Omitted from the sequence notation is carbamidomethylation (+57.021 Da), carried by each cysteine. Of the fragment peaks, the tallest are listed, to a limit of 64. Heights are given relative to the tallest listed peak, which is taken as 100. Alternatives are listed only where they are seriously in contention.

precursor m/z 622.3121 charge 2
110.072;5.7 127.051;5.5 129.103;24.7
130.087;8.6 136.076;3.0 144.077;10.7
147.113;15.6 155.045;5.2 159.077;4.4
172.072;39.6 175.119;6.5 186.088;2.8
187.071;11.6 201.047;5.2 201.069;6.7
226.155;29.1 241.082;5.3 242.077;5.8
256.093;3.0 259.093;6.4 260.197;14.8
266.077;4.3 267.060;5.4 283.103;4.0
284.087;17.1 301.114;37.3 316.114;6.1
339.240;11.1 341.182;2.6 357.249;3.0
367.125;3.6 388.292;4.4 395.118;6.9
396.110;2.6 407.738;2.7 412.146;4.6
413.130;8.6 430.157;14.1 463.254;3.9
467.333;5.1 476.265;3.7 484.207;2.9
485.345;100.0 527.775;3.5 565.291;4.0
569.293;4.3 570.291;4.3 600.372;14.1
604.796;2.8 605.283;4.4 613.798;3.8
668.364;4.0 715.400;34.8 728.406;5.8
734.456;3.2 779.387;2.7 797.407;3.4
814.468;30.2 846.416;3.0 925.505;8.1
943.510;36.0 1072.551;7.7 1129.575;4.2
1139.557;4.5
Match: NGEEVDDPKLK
Reliability: 0.99
Modifications: none
Molecular formula: C52H86N14O21
Error: +0.4 ppm
Cleavages seen: 10 of 10
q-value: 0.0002
Observed mass: 1242.610 Da
Residues the ladder does not order: none
Peak assignments: y4 at 485.345; b2 at 172.072; b3 at 301.114; y8 at 943.510; y6 at 715.400; y7 at 814.468; internal PK at 226.155; y1-H2O at 129.103; b3-NH3 at 284.087; y1 at 147.113; y2 at 260.197; y5 at 600.372; b4 at 430.157; internal GE at 187.071; internal PKL at 339.240; a2 at 144.077; b4-NH3 at 413.130; y1-NH3 at 130.087; y8-H2O at 925.505; y9 at 1072.551; internal EE at 259.093; internal GEE at 316.114; internal EE-H2O at 241.082; b2-NH3 at 155.045; y4-H2O at 467.333; b4-H2O at 412.146; y3 at 388.292; internal GE-CO at 159.077; y10 at 1129.575; b3-H2O at 283.103; y10++ at 565.291; y8-H2O++ at 463.254; p-NH3++ at 613.798; y9-H2O++ at 527.775; b9-NH3++ at 484.207; y7++ at 407.738; internal DPK at 341.182

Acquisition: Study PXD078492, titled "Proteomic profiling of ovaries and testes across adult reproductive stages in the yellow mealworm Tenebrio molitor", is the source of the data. The sample originates from Tenebrio molitor. The sample: material: ovary; time: 1 days post-eclosion. Digestion enzyme: trypsin. Fragmentation: HCD; instrument: Q Exactive HF.